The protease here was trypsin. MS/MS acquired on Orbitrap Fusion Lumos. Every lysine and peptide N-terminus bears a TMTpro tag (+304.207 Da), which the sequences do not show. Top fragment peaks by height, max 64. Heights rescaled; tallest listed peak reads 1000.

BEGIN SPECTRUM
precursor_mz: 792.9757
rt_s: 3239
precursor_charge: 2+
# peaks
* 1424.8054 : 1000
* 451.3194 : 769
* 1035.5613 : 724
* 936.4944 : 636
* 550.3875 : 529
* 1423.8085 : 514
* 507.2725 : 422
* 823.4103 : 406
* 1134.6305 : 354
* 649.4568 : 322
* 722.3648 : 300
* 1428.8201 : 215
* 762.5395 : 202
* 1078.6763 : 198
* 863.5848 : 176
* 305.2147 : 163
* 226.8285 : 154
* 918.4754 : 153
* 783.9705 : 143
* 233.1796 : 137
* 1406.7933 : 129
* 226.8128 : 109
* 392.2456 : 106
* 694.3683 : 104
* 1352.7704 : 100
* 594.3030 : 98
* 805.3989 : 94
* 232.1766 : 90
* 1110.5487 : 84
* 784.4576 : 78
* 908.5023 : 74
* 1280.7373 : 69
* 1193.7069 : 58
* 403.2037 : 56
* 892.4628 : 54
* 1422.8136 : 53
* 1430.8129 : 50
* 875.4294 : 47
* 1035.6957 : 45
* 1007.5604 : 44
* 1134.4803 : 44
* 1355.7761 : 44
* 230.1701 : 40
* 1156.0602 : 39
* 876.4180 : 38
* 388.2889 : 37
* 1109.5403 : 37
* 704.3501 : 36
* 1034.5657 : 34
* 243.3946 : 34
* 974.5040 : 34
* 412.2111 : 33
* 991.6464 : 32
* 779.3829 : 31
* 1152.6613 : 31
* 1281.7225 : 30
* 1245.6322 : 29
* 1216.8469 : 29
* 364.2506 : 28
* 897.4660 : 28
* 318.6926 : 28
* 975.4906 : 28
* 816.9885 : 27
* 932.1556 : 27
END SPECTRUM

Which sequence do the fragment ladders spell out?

The precursor m/z of 792.9757 at charge 2+ translates to a neutral mass of 1583.937 Da.

Here is the y series, read from the C-terminus and starting from water plus a proton (19.018):
y1 451.3194: +432.3016 = K(+304.21)
y2 550.3875: +99.0681 = V
y3 649.4568: +99.0693 = V
y4 762.5395: +113.0827 = L/I
y5 863.5848: +101.0453 = T
y6 991.6464: +128.0616 = Q
y7 1078.6763: +87.0299 = S
y8 1193.7069: +115.0306 = D
From the last y ion to the intact peptide (MH+): 391.24 = S with the terminal +304.21

b ladder, read from the N-terminal end, beginning with a proton (1.007):
b1 392.2456: +391.2383 = S with the terminal +304.21
b2 507.2725: +115.0269 = D
b3 594.3030: +87.0305 = S
b4 722.3648: +128.0618 = Q
b5 823.4103: +101.0455 = T
b6 936.4944: +113.0841 = L/I
b7 1035.5613: +99.0669 = V
b8 1134.6305: +99.0692 = V
Remainder from the last b ion to MH+ minus water: 432.30 = K(+304.21)

The matching sequence is SDSQTLVVK, which has a calculated mass of 1583.938 Da. Note that the steps do not separate L from I.

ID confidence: 99%
Marked peaks: 451.3194 [y1]; 1035.5613 [b7]; 936.4944 [b6]; 550.3875 [y2]; 507.2725 [b2]; 823.4103 [b5]; 1134.6305 [b8]; 649.4568 [y3]; 722.3648 [b4]; 762.5395 [y4]; 1078.6763 [y7]; 863.5848 [y5]; 305.2147 [whole tag]; 918.4754 [b6-18]; 783.9705 [p-18(2+)]; 392.2456 [b1]; 694.3683 [a4]; 594.3030 [b3]; 805.3989 [b5-18]; 784.4576 [p-17(2+)]; 908.5023 [a6]; 1193.7069 [y8]; 704.3501 [b4-18]; 991.6464 [y6]; 364.2506 [a1]